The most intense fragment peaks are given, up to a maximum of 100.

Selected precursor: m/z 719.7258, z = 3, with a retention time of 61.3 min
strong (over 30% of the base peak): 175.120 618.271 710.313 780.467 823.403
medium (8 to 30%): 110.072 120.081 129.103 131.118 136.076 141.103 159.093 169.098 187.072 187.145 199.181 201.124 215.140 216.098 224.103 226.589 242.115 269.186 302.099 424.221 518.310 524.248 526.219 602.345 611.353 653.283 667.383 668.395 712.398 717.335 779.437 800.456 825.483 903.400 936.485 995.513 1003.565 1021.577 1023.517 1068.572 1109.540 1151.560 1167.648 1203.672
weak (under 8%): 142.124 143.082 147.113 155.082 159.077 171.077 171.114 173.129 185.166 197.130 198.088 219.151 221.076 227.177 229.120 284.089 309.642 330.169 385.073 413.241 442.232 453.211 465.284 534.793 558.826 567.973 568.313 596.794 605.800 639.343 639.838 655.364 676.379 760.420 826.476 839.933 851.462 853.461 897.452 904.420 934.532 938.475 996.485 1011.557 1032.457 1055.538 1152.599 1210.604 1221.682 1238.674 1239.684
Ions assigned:
y1 175.120
y3 453.211
y4 524.248
y5 653.283
y6 710.313
y7 823.403
y8 936.485
y9 1023.517
b5 568.313
b6 667.383
b7 780.467
b9 934.532
b10 1021.577
b12 1221.682
b12^2+ 611.353
b3-NH3^2+ 169.098
b10-H2O 1003.565
b11-H2O^2+ 558.826
b12-H2O 1203.672
b12-H2O^2+ 602.345
int(PGS-H2O) 224.103
int(PGS) 242.115
int(LLGE) 413.241
int(QDVV) 442.232
immonium Y 136.076
Best candidate: KPQDVVLPGSLSLLGEAYDR
Estimated confidence: very high, 99%
Alternative assignments: none found
Theoretical neutral mass: 2156.1477 Da | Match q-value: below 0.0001 | Precursor neutral mass: 2156.156 Da | Stretches of unproven order: K1-V5, P8-G9, Y18-D19
Likely co-fragmented peptide: AGSMDNGDGIAVGWLGHPVFR/3 at m/z 719.35, with b3 216.098, y4 518.310, y6 712.398, y7 825.483, y8 1011.557, y10 1167.648

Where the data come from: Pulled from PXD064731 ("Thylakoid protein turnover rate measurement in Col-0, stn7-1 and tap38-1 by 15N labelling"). Sample source (organism): Arabidopsis thaliana. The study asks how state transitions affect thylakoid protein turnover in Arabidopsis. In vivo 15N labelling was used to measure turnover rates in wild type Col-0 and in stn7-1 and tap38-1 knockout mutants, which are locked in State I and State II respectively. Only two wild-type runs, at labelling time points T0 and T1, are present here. Experimental condition: strain: Col-0; genotype: wild type; treatment: 15N metabolic labelling. Enzyme: trypsin. The measurements used Orbitrap Exploris 240 as the mass spectrometer and HCD for fragmentation.